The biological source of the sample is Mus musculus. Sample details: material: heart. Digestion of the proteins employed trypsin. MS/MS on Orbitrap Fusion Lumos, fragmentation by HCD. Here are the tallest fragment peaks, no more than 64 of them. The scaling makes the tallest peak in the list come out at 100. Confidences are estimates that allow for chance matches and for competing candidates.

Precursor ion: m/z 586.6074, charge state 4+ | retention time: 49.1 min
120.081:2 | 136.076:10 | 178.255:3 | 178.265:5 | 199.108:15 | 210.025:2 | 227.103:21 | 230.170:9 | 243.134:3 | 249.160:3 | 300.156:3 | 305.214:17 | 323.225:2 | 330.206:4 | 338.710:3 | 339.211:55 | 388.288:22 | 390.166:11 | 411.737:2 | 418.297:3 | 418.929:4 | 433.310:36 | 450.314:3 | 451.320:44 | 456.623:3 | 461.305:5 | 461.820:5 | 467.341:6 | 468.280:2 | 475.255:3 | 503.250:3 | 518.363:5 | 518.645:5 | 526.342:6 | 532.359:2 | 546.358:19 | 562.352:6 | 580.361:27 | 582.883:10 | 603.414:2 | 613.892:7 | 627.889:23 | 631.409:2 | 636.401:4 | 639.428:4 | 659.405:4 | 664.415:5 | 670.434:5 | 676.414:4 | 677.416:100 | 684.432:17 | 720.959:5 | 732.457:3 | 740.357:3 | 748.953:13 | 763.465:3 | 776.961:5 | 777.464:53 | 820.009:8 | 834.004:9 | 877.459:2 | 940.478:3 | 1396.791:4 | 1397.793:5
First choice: [+304.2071]-KK[+304.2071]PEYLEGLPEK[+304.2071]
Certainty: 0.90
Not ruled out: K[+304.2071]K[+304.2071]PEYLEGLPEK[+304.2071], probability 0.05
Elemental formula: C90[13C]21H182N18[15N]6O29
Calculated mass: 2342.4031 Da
Neutral mass: 2342.400 Da
Order not shown by the fragments: K2-E4
Identified fragments (first sequence): 136.076 = immonium Y, 199.108 = int(PE-CO), 227.103 = int(PE), 243.134 = int(LE), 300.156 = int(LEG), 305.214 = cleaved tag, 330.206 = y3-H2O²⁺, 339.211 = y3²⁺, 390.166 = int(PEY), 418.929 = b5³⁺, 433.310 = b1, 451.320 = y1, 456.623 = b6³⁺, 503.250 = int(PEYL), 518.645 = b8³⁺, 546.358 = b4²⁺, 562.352 = y2-H2O, 580.361 = y2, 627.889 = b5²⁺, 659.405 = y3-H2O, 677.416 = y3, 684.432 = b6²⁺, 748.953 = b7²⁺, 777.464 = b8²⁺, 834.004 = b9²⁺